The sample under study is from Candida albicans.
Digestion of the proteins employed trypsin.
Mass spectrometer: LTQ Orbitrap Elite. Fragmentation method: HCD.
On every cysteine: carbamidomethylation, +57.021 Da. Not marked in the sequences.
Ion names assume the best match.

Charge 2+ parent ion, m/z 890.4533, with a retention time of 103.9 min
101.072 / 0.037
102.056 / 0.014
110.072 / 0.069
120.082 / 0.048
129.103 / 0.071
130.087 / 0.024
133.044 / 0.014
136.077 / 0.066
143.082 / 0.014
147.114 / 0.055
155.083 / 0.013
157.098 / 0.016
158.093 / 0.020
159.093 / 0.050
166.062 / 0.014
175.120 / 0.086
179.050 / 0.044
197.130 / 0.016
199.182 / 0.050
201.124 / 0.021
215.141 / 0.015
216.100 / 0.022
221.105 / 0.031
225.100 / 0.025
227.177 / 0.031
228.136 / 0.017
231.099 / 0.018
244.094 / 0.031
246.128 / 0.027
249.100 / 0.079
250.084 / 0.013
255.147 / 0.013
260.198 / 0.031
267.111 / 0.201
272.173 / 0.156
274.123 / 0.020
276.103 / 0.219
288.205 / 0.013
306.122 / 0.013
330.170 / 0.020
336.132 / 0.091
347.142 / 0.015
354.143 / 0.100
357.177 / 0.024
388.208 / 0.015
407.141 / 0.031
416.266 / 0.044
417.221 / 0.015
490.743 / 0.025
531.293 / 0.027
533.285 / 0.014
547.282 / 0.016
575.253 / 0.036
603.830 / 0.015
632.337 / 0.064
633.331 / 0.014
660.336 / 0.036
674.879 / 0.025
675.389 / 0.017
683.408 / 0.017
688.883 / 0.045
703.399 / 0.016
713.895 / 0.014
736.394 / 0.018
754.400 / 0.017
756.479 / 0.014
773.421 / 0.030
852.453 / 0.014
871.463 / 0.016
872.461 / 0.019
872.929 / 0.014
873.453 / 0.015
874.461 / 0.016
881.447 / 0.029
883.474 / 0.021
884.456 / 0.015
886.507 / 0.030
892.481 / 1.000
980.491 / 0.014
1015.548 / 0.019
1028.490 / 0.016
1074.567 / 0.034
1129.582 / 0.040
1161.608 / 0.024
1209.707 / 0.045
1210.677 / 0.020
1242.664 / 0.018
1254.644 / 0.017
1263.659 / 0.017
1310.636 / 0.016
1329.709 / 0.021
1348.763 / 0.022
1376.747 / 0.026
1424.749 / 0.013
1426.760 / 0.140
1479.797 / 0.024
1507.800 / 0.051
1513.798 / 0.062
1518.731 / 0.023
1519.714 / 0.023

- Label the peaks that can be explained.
  175.12	y1 +R
288.21	y2 +I
416.27	y3 +Q
531.29	y4 +D
660.34	y5 +E
773.42	y6 +I
886.51	y7 +L
1015.55	y8 +E
1129.58	y9 +N
1329.71	y11 +SL
1426.76	y12 +P
1513.80	y13 +S
267.11	b2 +EH
354.14	b3 +S
158.09	y1-NH3
249.10	b2-H2O
336.13	b3-H2O
102.06	a1
881.45	prec-H2O++
357.18	int LNE
101.07	imm Q
110.07	imm H

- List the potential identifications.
  EHSPSLNELIEDQIR (confidence 99%)

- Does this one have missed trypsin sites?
  No, none.

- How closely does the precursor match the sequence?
  The deviation from the calculated m/z of 890.4472 is +6.8 ppm.

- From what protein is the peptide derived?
  NADH dehydrogenase [ubiquinone] 1 alpha subcomplex subunit (CAALFM_C502990WA, Q5AG55), residues 86 to 100.

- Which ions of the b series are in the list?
  b2 and b3.